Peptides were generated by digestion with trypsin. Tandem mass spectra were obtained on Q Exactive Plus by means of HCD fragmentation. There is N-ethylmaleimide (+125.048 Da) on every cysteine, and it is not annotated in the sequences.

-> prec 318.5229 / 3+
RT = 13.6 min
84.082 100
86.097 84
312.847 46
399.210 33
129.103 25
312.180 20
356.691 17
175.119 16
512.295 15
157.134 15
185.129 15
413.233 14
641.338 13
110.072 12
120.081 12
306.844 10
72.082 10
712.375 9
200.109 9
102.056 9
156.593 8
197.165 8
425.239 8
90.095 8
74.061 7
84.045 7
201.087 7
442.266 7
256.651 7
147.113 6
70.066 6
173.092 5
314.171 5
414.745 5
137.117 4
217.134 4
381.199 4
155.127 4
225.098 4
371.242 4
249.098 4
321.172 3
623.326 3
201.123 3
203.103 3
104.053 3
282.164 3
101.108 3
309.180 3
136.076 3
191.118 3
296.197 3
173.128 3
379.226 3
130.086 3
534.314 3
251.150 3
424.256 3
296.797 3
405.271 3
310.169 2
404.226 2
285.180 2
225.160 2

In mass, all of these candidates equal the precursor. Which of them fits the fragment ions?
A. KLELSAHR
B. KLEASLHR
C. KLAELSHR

C, i.e. KLAELSHR.

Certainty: confident, 99%
Assigned peaks:
y1: 175.119
y2: 312.180
y2^2: 156.593
y3: 399.210
y3^2: 200.109
y4: 512.295
y4^2: 256.651
y5: 641.338
y5^2: 321.172
y6: 712.375
y6^2: 356.691
y7^2: 413.233
b4: 442.266
y3-H2O: 381.199
y5-H2O: 623.326
y7-H2O^2: 404.226
b2-NH3: 225.160
b3-NH3: 296.197
b4-H2O: 424.256
b4-NH3: 425.239
a1: 101.108
precursor-NH3^3: 312.847
int LA-CO: 157.134
int AE-CO: 173.092
int LS-CO: 173.128
int LA: 185.129
int AE: 201.087
int LS: 201.123
int SH: 225.098
int LAE: 314.171
imm. E-H2O: 84.045
imm. K-NH3: 84.082
imm. L/I: 86.097
imm. E: 102.056
imm. H: 110.072